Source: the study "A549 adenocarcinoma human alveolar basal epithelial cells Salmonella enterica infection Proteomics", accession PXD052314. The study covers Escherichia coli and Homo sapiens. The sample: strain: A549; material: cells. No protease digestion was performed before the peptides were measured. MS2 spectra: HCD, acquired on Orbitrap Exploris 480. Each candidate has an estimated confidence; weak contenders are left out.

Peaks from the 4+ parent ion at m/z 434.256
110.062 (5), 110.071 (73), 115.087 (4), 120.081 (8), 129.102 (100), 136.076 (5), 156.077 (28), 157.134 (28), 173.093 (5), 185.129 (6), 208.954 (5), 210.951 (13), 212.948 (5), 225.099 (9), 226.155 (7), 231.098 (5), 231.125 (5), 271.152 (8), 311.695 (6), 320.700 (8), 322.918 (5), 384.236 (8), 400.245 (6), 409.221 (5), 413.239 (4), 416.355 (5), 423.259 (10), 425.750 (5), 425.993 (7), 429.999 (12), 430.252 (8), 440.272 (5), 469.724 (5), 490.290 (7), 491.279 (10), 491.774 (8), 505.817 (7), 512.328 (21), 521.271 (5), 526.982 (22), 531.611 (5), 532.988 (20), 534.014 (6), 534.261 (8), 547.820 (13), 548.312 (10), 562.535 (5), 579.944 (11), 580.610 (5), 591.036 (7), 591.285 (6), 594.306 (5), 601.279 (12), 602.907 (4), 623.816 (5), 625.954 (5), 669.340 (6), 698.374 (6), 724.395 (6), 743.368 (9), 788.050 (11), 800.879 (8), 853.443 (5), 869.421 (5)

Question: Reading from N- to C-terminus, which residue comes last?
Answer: H, that is, histidine.

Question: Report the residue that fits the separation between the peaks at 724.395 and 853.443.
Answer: The gap is 129.048, which matches glutamate (E), residue mass 129.043.

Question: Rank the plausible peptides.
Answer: NRLKQIKEFHRKH (very high, 99%)

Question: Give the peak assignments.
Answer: 110.071: imm H, 120.081: imm F, 156.077: y1+, 271.152: b2+, 311.695: b5-H2O++, 320.700: b5++, 384.236: b3+, 429.999: p-NH3++++, 430.252: p-NH3++++ M+1, 440.272: y3+, 491.279: y7++, 505.817: b8++, 512.328: b4+, 526.982: b12+++, 547.820: y8++, 724.395: y5+, 853.443: y6+